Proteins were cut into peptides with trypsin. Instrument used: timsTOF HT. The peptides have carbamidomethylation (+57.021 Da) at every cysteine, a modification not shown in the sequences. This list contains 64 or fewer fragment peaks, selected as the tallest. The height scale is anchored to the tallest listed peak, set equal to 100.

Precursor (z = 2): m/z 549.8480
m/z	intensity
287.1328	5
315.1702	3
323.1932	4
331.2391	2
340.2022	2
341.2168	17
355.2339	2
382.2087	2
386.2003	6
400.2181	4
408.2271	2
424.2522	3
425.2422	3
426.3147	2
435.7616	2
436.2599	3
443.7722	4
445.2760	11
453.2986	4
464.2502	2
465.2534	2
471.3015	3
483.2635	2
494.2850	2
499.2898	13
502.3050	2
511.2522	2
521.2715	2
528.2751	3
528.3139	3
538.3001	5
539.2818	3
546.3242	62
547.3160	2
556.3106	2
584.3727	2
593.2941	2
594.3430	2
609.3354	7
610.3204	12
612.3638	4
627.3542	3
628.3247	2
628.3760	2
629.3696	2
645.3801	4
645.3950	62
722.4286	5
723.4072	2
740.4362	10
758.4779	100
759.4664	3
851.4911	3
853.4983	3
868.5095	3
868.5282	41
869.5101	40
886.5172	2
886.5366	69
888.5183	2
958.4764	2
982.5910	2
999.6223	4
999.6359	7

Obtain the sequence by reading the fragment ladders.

The neutral mass of the precursor (m/z 549.8480, 2+) is 1097.681 Da.

y ladder (C-terminus first), start = water + proton (19.018):
y ion 331.2391: +312.2213 = tentatively R + R
y ion 445.2760: +114.0369 = N
y ion 546.3242: +101.0482 = T
y ion 645.3950: +99.0708 = V
y ion 758.4779: +113.0829 = L/I
y ion 886.5366: +128.0587 = Q
y ion 999.6223: +113.0857 = L/I
From: last y ion; to: whole peptide (MH+); difference: 99.07 = V

Sequence with mass gaps: VLQLVTN<gap 312.2213>. L = Leu or Ile.

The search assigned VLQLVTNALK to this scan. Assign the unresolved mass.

ALK accounts for the 312.2213 gap (calc. 312.216).
Total: 1097.681 Da calculated, 1097.681 Da from the precursor.

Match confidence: 99%
Peak annotations: 758.4779 -> y7, 886.5366 -> y8, 546.3242 -> y5, 645.3950 -> y6, 868.5282 -> y8-H2O, 869.5101 -> y8-NH3, 341.2168 -> b3, 445.2760 -> y4, 287.1328 -> int TNA, 999.6223 -> y9, 400.2181 -> int TNAL, 443.7722 -> y8^2, 528.3139 -> y5-H2O, 355.2339 -> int LQL, 331.2391 -> y3, 982.5910 -> y9-NH3